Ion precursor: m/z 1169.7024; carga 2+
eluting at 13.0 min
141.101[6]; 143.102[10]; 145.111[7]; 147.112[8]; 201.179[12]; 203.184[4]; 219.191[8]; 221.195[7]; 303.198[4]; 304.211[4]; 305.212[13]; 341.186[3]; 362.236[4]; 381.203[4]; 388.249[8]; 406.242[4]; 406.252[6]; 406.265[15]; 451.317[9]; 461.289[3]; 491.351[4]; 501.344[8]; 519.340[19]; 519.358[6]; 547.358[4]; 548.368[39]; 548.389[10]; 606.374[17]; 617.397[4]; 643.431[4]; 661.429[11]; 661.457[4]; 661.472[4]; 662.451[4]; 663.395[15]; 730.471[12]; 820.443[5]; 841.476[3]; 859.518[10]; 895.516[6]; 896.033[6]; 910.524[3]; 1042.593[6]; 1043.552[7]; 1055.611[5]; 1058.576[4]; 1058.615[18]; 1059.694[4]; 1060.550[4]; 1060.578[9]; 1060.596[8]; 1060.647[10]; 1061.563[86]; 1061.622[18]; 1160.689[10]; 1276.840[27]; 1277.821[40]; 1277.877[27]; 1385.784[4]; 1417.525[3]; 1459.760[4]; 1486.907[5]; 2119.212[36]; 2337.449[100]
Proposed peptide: [+304.2054]-TISGPVSDPSK[+304.2054]LPK[+304.2054] (prob. 99%)
PTMs: an iTRAQ 8-plex tag on the N-terminus, an iTRAQ 8-plex tag on K11 and an iTRAQ 8-plex tag on K14
Formula: C84[13C]21H180N25[15N]3O30
Monoisotopic mass: 2337.4036 Da
Matched intensity: 41%
Order taken from the database: P5-V6, S7-D8, P9-K11
Labelled peaks:
141.101[6] unknown; 143.102[10] unknown; 145.111[7] unknown; 147.112[8] unknown; 201.179[12] unknown; 203.184[4] unknown; 219.191[8] unknown; 221.195[7] unknown; 303.198[4] unknown; 304.211[4] unknown; 305.212[13] cleaved tag; 341.186[3] unknown; 362.236[4] unknown; 381.203[4] unknown; 388.249[8] unknown; 406.242[4] unknown; 406.252[6] unknown; 406.265[15] b(1); 451.317[9] y(1); 461.289[3] unknown; 491.351[4] a(2); 501.344[8] b(2)-H2O; 519.340[19] b(2); 519.358[6] unknown; 547.358[4] unknown; 548.368[39] y(2); 548.389[10] unknown; 606.374[17] b(3); 617.397[4] unknown; 643.431[4] unknown; 661.429[11] unknown; 661.457[4] y(3); 661.472[4] unknown; 662.451[4] unknown; 663.395[15] b(4); 730.471[12] internal PSK[+304.2054]L; 820.443[5] unknown; 841.476[3] unknown; 859.518[10] b(6); 895.516[6] unknown; 896.033[6] b(12) 2+; 910.524[3] y(12) 2+; 1042.593[6] unknown; 1043.552[7] b(8)-H2O; 1055.611[5] unknown; 1058.576[4] unknown; 1058.615[18] unknown; 1059.694[4] unknown; 1060.550[4] unknown; 1060.578[9] unknown; 1060.596[8] unknown; 1060.647[10] unknown; 1061.563[86] b(8); 1061.622[18] unknown; 1160.689[10] p-H2O 2+; 1276.840[27] unknown; 1277.821[40] y(6); 1277.877[27] unknown; 1385.784[4] unknown; 1417.525[3] unknown; 1459.760[4] unknown; 1486.907[5] unknown; 2119.212[36] unknown; 2337.449[100] unknown

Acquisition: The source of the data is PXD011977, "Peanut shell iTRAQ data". The sample originates from Arachis hypogaea. Sample details: run type: fraction series; material: shell; extract: high-pH reversed-phase peptide fraction; itraq channels: mixed treatment conditions. Digest: trypsin. Spectra were acquired on TripleTOF 5600.